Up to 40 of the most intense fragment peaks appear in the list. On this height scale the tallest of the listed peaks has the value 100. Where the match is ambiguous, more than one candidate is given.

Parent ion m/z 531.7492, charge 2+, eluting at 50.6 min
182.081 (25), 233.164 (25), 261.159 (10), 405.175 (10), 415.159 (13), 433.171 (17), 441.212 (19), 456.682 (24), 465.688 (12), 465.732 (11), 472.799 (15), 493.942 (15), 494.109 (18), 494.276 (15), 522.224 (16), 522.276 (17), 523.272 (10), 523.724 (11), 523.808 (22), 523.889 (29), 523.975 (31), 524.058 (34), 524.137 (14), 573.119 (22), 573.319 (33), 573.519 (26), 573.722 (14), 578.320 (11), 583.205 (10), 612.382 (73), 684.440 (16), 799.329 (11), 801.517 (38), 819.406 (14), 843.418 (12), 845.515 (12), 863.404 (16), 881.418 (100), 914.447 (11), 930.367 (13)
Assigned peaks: 182.081 = y1+ | 441.212 = b8++ | 863.404 = b8-H2O+ | 881.418 = b8+
Shortlist:
1. IEHPSMSVY | 60%

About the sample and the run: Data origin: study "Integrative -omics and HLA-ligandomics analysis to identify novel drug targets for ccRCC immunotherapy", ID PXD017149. Sample origin: Homo sapiens. HLA ligandomics of clear cell renal cell carcinoma tumors, paired non-tumor kidney tissue and benign tissues was used to find tumor-exclusive HLA-presented peptides. These were intersected with ccRCC-enriched pathway genes from transcriptomics to propose immunotherapy targets. Experimental condition: material: tumor tissue; clinical group: clear cell renal cell carcinoma; extract: HLA class I peptides (W6/32 immunoprecipitation). The analysis was done without digesting the sample with a protease. Which instrument and fragmentation? LTQ Orbitrap and CID.